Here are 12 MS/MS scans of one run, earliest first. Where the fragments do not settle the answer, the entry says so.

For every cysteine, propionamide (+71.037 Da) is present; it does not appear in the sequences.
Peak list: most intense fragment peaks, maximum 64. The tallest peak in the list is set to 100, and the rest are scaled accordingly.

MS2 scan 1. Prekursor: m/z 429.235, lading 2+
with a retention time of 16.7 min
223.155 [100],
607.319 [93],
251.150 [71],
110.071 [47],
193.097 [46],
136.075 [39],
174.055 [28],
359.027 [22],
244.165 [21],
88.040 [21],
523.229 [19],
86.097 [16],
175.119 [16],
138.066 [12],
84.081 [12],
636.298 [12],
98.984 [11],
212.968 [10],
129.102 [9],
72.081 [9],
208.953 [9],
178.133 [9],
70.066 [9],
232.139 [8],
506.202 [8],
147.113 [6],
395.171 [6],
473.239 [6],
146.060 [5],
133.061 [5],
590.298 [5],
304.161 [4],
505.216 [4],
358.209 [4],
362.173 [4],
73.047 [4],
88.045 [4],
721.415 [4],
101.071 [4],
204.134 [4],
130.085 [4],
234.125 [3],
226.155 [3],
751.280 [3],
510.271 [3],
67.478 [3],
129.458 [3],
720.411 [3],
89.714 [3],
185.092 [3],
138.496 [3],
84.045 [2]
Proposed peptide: HLPYTAR
Probability: 0.50
Alternatives: none of these (0.50)
Annotation: 175.119 y(1); 510.271 y(4); 607.319 y(5); 304.161 y(5)²⁺; 720.411 y(6); 251.150 b(2); 590.298 y(5)-NH3; 223.155 a(2); 362.173 int(PYT); 70.066 imm(P); 86.097 imm(L/I); 110.071 imm(H); 136.075 imm(Y)

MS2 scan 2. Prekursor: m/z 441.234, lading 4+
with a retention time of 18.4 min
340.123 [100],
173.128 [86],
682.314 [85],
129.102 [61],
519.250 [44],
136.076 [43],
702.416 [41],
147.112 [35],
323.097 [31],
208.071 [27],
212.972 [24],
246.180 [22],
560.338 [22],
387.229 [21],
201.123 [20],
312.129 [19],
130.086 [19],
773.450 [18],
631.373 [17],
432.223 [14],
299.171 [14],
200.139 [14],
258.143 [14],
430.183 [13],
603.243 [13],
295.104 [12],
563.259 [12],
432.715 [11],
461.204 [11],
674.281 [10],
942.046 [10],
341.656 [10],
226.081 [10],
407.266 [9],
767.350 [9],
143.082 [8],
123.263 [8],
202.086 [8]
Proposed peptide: QM[Oxidation]KSEAANLAAAGKEVK
Probability: 0.90
Alternatives: nothing close
Monoisotopic mass: 1760.9091 Da | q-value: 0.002 | Protein: ATP synthase F(1) complex subunit gamma, mitochondrial (ATP5F1C, P05631) | Taxon: Bos taurus
Annotation: 147.112 y(1); 246.180 y(2); 560.338 y(5); 631.373 y(6); 702.416 y(7); 773.450 y(8); 387.229 y(8)²⁺; 129.102 y(1)-H2O; 130.086 y(1)-NH3; 603.243 b(5)-NH3; 674.281 b(6)-NH3; 430.183 b(8)-NH3²⁺; 299.171 int(ANL)

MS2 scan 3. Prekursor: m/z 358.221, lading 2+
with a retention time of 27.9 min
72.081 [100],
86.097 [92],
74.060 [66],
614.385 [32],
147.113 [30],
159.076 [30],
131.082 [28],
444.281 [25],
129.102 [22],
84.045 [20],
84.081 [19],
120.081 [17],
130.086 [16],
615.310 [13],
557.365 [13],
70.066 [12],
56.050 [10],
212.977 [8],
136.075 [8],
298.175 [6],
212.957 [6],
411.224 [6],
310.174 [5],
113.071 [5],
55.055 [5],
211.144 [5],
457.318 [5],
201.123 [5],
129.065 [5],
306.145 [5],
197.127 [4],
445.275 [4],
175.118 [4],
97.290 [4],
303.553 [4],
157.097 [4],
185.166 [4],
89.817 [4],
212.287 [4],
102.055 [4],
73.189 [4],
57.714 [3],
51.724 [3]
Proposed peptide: TGLSPLK
Probability: 0.55
Alternatives: ASLPSIK (0.10); none of these (0.35)
Another sequence also explains some of the peaks.
Annotation, taking the likeliest candidate: 147.113 y(1); 444.281 y(4); 557.365 y(5); 614.385 y(6); 159.076 b(2); 129.102 y(1)-H2O; 130.086 y(1)-NH3; 74.060 a(1); 131.082 a(2); 201.123 int(LS); 211.144 int(PL); 298.175 int(LSP); 70.066 imm(P); 84.081 imm(K-NH3); 86.097 imm(L/I)

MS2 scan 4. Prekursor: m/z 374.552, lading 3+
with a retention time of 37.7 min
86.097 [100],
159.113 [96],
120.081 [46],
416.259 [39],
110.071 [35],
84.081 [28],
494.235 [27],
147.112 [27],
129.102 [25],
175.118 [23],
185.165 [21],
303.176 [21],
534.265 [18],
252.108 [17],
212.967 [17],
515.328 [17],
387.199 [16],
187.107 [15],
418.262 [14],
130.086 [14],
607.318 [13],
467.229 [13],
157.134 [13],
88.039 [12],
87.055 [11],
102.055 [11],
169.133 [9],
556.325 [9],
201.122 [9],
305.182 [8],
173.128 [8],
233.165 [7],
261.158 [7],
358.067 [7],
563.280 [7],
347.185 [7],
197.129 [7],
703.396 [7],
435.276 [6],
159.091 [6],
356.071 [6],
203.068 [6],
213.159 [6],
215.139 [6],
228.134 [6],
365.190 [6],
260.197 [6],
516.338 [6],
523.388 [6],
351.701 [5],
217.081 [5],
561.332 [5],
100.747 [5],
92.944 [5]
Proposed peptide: HNLEIVIQR
Probability: 0.95
Alternatives: nothing close
Monoisotopic mass: 1120.6353 Da | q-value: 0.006
Annotation: 175.118 y(1); 303.176 y(2); 416.259 y(3); 515.328 y(4); 252.108 b(2); 365.190 b(3); 494.235 b(4); 607.318 b(5); 347.185 b(3)-H2O; 86.097 imm(L/I); 87.055 imm(N); 102.055 imm(E); 110.071 imm(H)

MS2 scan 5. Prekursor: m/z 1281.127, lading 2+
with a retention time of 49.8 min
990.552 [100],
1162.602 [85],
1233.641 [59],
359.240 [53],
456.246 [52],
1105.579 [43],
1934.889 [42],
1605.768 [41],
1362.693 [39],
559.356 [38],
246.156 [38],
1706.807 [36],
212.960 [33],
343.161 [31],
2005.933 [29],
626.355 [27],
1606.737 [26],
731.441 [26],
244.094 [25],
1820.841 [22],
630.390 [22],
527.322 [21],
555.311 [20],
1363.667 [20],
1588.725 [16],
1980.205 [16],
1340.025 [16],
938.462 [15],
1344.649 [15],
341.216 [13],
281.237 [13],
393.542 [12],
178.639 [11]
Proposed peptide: unknown

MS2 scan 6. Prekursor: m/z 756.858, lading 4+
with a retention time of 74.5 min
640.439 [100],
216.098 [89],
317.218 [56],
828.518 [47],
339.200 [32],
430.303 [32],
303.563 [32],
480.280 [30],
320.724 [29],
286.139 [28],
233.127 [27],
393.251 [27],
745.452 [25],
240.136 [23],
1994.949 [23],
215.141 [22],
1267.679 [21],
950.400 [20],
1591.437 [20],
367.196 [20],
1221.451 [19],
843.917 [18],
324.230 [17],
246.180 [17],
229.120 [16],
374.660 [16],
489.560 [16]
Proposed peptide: unidentified

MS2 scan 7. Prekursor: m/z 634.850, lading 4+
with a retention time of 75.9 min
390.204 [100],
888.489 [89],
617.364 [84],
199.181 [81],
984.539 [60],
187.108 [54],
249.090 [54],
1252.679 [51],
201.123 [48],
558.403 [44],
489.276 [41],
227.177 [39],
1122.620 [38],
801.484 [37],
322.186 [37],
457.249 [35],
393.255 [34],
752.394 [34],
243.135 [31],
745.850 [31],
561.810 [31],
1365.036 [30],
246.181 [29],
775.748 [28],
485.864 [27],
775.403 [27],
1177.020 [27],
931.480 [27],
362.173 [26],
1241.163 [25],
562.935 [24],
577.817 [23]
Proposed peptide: no reliable match

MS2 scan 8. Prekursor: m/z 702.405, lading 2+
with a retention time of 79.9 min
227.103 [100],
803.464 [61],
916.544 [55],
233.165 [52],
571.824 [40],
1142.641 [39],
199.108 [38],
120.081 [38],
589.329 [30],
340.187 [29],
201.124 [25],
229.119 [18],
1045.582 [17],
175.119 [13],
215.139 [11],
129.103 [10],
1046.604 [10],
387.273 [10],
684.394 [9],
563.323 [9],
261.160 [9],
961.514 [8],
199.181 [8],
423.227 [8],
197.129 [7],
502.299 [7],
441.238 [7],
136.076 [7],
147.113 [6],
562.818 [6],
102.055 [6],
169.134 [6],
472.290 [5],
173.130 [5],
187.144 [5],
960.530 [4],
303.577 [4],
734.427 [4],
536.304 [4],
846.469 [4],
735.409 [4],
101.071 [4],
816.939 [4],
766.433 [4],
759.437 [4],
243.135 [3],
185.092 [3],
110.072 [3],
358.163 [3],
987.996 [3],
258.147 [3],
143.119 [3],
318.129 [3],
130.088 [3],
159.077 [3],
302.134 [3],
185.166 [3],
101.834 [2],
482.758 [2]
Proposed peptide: unidentified
Part of the spectrum fits: FIPEITISDVLR/2 at m/z 701.90, with 175.119 y(1); 261.160 b(2); 387.273 y(3); 502.299 y(4); 589.329 y(5); 803.464 y(7); 916.544 y(8); 1045.582 y(9); 1142.641 y(10)

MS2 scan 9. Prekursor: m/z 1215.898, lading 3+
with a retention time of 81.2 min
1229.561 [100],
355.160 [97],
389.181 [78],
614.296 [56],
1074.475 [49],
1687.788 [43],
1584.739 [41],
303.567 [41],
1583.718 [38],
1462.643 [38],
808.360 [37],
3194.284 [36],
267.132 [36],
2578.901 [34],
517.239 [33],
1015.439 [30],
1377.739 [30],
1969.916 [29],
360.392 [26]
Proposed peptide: no reliable match

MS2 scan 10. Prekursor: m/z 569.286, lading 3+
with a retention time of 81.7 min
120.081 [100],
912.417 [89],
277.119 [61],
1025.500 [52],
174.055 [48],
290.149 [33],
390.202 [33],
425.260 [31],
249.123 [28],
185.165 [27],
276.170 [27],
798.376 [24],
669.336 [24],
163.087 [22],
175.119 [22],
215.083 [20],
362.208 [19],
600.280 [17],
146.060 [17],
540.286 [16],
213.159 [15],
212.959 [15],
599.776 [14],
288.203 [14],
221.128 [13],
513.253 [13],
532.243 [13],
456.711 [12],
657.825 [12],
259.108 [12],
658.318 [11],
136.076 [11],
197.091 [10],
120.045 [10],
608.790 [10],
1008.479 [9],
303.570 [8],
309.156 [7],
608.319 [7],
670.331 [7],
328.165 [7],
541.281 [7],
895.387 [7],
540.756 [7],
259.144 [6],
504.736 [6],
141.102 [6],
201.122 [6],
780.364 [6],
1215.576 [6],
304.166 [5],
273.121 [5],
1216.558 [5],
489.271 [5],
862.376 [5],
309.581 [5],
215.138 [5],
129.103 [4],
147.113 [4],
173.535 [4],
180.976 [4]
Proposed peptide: no peptide assigned

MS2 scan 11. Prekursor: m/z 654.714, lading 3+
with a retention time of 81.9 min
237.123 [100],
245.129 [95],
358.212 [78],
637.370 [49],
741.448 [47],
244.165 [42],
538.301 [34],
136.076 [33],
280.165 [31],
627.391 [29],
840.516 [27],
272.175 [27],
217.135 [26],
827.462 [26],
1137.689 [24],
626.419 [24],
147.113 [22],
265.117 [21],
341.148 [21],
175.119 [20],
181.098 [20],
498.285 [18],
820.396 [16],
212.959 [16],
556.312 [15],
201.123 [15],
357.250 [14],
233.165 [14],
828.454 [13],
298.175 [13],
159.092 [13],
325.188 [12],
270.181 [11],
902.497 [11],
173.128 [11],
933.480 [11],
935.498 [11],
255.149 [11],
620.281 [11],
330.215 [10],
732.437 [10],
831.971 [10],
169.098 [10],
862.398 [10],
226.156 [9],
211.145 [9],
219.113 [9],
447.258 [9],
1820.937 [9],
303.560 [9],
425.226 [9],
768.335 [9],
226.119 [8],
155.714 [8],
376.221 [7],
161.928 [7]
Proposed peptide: not identified

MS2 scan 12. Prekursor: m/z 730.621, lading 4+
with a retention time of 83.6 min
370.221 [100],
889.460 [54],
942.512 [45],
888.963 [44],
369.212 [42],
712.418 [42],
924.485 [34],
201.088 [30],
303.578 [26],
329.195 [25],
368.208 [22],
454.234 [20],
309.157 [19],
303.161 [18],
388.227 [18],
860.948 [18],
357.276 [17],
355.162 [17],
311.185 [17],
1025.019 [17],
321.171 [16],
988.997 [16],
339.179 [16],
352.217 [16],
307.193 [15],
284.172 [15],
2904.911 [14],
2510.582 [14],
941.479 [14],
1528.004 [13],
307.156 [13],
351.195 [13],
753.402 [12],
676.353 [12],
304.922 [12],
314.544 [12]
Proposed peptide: no reliable match

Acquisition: Source species: Bos taurus. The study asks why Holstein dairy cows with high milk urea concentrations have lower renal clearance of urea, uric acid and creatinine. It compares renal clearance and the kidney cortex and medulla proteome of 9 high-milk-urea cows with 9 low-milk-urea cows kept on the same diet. Sample details: strain: German Holstein; material: kidney cortex and medulla; medium: total mixed ration, 15% crude protein. Protease: trypsin. Note that the instrument was Q Exactive HF.